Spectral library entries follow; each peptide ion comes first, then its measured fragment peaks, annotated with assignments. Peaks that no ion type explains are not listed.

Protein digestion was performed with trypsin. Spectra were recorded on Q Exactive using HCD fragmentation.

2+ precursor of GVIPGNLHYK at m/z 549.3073
110.072 = 7.1 <immonium H>
127.087 = 1.8 <internal-PG-CO>
129.102 = 30.2 <a2+>
130.086 = 5.0 <y1-NH3+>
136.075 = 4.2 <immonium Y>
147.113 = 7.3 <y1+>
155.081 = 3.7 <internal-PG>
157.097 = 20.5 <b2+>
251.151 = 1.9 <internal-LH>
269.125 = 7.0 <internal-PGN>
270.182 = 4.8 <b3+>
273.135 = 1.5 <internal-HY-CO>
301.130 = 7.0 <internal-HY>
310.176 = 8.8 <y2+>
365.191 = 1.6 <internal-NLH>
382.207 = 7.3 <internal-IPGN>
406.211 = 2.5 <y7-NH3++>
414.213 = 1.3 <internal-LHY>
414.722 = 61.6 <y7++>
422.215 = 3.0 <internal-GNLH>
429.226 = 1.8 <y3-H2O+>
447.235 = 20.1 <y3+>
471.268 = 2.9 <y8++>
519.268 = 31.9 <internal-PGNLH>
560.320 = 4.3 <y4+>
674.361 = 5.8 <y5+>
682.331 = 21.6 <internal-PGNLHY>
731.384 = 23.5 <y6+>
811.410 = 3.1 <y7-NH3+>
828.436 = 100.0 <y7+>
941.518 = 3.4 <y8+>
Confidence in the match: confident, 99%

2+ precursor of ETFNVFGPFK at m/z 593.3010
120.081 = 100.0 <immonium F>
130.086 = 10.4 <y1-NH3+>
147.113 = 11.1 <y1+>
155.082 = 9.4 <internal-GP>
203.102 = 14.6 <a2+>
213.086 = 22.5 <b2-H2O+>
262.118 = 22.0 <internal-FN>
391.234 = 23.2 <y3+>
448.254 = 74.6 <y4+>
595.322 = 62.8 <y5+>
694.385 = 14.9 <y6+>
808.436 = 25.9 <y7+>
955.499 = 26.9 <y8+>
Confidence in the match: confident, 99%

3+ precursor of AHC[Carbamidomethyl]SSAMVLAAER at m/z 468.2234
104.053 = 29.6 <immonium M>
110.072 = 27.0 <immonium H>
175.120 = 66.6 <y1+>
304.163 = 21.9 <y2+>
375.199 = 46.1 <y3+>
446.235 = 100.0 <y4+>
559.323 = 80.2 <y5+>
596.221 = 22.1 <b6-H2O+>
614.236 = 47.2 <b6+>
658.389 = 34.2 <y6+>
745.275 = 48.0 <b7+>
Confidence in the match: confident, 99%

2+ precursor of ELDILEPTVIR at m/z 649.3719
201.125 = 14.7 <internal-TV>
215.140 = 36.7 <a2+>
225.125 = 25.6 <b2-H2O+>
243.134 = 19.7 <b2+>
340.150 = 39.0 <b3-H2O+>
358.161 = 30.4 <b3+>
585.373 = 100.0 <y5+>
714.416 = 55.0 <y6+>
827.497 = 97.1 <y7+>
940.583 = 23.1 <y8+>
1055.605 = 39.5 <y9+>
Confidence in the match: confident, 99%